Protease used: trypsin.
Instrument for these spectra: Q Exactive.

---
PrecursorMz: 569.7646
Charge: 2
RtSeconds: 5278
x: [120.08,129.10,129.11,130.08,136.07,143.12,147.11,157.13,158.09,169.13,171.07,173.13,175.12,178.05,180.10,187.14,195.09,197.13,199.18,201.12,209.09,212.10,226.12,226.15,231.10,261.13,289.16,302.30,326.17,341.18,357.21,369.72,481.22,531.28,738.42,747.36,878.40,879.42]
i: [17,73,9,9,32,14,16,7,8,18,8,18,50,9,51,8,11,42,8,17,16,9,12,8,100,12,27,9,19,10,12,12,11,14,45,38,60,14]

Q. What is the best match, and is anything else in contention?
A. LM[+15.9949]MSELENR (0.99)

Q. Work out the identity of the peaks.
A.
m/z 158.09: y1-NH3
m/z 175.12: y1
m/z 197.13: b2-CH4SO
m/z 261.13: b2
m/z 289.16: y2
m/z 531.28: y4
m/z 747.36: y6
m/z 878.40: y7

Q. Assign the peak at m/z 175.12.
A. Ion y1 is the peak at m/z 175.12: the last residue (R), charge 1+.